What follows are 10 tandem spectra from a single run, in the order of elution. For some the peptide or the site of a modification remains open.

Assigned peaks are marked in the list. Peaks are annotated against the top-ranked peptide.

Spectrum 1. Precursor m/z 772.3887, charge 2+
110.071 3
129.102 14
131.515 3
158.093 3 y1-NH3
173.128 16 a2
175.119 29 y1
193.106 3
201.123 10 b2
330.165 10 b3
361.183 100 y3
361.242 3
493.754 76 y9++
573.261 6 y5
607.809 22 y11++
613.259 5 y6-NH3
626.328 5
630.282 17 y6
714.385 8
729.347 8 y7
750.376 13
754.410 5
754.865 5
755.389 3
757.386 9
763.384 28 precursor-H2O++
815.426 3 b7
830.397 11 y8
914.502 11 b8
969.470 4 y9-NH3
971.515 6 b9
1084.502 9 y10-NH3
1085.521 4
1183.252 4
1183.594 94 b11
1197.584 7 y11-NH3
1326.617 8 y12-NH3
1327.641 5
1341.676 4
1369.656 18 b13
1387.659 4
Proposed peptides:
1) SIELDRTVGPN[Deamidated]GER - 99%
From protein: Type II and III secretion system protein (Amuc_1098, B2UR39) | Protein positions: 313-326

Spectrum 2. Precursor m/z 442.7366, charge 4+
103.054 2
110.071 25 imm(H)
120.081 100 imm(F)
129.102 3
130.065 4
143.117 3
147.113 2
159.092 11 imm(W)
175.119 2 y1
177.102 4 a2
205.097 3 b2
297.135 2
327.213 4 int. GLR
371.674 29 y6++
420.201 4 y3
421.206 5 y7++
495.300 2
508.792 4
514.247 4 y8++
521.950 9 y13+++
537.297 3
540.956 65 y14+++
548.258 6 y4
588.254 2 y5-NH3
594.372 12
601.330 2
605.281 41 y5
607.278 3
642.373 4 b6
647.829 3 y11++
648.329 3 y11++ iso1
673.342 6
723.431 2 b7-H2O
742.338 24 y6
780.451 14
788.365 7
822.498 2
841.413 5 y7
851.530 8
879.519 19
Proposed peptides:
1) FGLRPAVWVHGQAC[Propionamide]R - 75%
2) something else - 25%

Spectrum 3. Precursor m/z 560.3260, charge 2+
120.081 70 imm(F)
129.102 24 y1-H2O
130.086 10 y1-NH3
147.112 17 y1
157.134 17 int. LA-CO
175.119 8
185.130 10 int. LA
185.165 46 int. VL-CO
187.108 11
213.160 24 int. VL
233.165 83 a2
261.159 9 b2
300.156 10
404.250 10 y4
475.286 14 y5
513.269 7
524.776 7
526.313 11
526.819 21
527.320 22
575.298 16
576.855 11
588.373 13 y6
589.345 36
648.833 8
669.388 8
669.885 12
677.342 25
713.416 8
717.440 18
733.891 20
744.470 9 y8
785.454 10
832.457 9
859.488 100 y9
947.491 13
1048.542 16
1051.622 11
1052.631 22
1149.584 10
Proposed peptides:
1) FIN[Deamidated]GVLAGISK - 99%
From protein: Transcription antitermination protein NusB (nusB, B2UNF0) | Protein positions: 279-289

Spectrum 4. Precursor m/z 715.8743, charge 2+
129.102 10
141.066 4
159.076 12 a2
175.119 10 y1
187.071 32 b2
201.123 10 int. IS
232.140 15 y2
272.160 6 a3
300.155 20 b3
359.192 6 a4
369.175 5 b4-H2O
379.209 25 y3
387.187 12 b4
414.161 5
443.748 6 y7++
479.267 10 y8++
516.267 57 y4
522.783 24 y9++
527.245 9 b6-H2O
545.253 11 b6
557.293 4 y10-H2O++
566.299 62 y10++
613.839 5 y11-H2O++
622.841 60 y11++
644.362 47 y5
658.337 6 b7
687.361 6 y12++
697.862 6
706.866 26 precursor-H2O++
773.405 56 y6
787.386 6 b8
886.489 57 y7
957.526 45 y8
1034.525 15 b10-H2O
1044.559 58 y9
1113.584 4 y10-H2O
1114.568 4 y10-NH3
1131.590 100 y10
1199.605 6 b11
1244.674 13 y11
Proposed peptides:
1) GEISSALEKHFGR - 99%
From protein: methylmalonyl-CoA mutase (Amuc_1983, B2UNS8) | Protein positions: 532-544

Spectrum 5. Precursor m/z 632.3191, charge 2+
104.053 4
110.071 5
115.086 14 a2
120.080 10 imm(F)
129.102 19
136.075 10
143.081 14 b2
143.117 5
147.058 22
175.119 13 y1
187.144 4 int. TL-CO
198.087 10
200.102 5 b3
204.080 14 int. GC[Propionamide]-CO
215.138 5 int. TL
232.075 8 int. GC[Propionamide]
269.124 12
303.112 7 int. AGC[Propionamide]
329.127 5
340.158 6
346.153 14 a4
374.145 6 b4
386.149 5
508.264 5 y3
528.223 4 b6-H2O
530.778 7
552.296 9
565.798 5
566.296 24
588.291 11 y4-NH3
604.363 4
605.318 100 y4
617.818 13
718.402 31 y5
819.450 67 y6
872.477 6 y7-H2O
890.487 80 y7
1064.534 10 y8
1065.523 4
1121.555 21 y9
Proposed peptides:
1) AAGC[Propionamide]ATLPFWR - 75%
2) something else - 25%

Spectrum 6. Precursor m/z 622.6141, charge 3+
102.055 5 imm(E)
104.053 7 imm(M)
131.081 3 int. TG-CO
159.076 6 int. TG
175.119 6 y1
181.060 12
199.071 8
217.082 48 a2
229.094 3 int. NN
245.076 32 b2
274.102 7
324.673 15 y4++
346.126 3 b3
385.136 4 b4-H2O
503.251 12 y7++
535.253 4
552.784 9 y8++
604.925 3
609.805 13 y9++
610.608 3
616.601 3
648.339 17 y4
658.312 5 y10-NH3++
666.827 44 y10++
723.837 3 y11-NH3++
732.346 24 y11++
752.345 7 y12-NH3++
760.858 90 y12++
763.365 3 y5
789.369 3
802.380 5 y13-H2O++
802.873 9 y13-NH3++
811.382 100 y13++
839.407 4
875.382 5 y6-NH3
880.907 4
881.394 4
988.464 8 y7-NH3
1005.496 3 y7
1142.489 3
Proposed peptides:
1) DETGMNNVLEDWRMR - 99%
From protein: Thioredoxin domain-containing protein (Amuc_1635, B2UM11) | Protein positions: 21-35

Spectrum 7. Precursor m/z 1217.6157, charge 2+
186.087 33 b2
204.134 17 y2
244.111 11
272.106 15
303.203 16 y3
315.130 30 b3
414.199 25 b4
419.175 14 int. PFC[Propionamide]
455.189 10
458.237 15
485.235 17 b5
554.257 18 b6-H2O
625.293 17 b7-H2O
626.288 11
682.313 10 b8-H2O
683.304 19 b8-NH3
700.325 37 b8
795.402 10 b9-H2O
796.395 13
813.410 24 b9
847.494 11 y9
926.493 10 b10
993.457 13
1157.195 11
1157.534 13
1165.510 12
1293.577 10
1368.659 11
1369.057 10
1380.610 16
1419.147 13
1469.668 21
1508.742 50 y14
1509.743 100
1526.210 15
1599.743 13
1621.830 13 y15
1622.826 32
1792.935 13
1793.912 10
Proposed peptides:
1) NAEVASAGILPFC[Propionamide]QDTGTATIVGK - 35%
2) something else - 65%

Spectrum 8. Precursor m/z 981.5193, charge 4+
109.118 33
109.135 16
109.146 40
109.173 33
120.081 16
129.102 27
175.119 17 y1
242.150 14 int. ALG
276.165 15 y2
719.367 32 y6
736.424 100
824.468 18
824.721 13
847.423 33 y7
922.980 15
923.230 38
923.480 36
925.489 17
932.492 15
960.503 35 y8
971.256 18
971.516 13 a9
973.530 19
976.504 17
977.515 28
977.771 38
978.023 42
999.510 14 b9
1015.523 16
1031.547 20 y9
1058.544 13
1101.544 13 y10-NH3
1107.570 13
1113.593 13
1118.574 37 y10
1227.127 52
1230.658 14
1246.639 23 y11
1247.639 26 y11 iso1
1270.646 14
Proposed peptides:
1) MNPLKGAC[Propionamide]IIGQSGGPTAVINASALGAIQSALQSEQVTR - 35%
2) something else - 65%

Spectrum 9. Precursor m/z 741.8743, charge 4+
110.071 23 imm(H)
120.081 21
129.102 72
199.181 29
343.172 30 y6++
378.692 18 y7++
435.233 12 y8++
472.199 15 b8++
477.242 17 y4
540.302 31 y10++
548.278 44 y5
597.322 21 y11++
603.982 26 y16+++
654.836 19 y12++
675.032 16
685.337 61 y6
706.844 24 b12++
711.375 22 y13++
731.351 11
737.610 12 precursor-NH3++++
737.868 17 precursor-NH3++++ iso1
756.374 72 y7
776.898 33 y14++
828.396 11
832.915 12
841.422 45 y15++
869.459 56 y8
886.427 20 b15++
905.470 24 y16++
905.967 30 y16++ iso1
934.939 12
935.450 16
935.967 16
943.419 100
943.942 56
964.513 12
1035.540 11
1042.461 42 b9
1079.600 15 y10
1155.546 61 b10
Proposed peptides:
1) [Delta:H(2)C(2)]-CDENRLADVLKEMLDNPLLAHAQSSR - 80%
2) something else - 20%

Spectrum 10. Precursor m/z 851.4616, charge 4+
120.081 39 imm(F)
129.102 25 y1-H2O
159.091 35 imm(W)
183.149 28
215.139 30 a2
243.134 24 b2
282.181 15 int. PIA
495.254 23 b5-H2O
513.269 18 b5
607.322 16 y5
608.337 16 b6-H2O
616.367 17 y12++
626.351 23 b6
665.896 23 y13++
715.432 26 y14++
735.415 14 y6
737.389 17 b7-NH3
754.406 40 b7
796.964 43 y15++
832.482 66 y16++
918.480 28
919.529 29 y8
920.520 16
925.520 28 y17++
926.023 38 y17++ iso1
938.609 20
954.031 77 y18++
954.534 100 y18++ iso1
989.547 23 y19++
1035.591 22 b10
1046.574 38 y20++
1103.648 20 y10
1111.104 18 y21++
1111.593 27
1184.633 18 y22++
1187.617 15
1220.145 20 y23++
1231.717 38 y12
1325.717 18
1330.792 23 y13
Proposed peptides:
1) EIVNGIQPIAFENAGWAYVVGAAIAIKKGC[Propionamide]TK - 70%
2) something else - 30%

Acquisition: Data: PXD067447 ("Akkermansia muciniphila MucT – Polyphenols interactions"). Source organism: Akkermansia muciniphila ATCC BAA-835. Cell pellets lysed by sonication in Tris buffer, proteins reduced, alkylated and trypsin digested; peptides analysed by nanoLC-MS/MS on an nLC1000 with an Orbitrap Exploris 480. The digestion used trypsin. Fragmentation by HCD; spectra measured on Orbitrap Exploris 480.